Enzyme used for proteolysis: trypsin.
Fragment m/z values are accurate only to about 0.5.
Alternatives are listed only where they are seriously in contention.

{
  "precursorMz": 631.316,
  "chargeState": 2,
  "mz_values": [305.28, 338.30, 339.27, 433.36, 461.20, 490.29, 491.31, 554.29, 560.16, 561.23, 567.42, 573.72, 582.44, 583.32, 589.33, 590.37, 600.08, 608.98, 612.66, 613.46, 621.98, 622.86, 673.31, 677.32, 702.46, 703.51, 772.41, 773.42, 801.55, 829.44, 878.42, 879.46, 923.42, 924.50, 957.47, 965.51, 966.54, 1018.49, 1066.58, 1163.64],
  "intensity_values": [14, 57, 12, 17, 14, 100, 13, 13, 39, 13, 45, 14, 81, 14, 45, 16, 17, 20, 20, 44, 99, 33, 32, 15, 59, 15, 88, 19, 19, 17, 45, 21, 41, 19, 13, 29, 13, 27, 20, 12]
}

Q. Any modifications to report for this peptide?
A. No.

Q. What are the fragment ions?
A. 305.28 y(3) +SAK, 433.36 y(4) +Q, 490.29 y(5) +G, 589.33 y(6) +V, 702.46 y(7) +L, 801.55 y(8) +V, 461.20 b(4), 560.16 b(5) +V, 673.31 b(6) +L, 772.41 b(7) +V, 829.44 b(8) +G, 957.47 b(9) +Q, 621.98 prec-H2O 2+, 491.31 y(5) 13C, 561.23 b(5) 13C, 590.37 y(6) 13C, 703.51 y(7) 13C, 773.42 b(7) 13C

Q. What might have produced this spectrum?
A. DSEEVLVGQSAK (99%)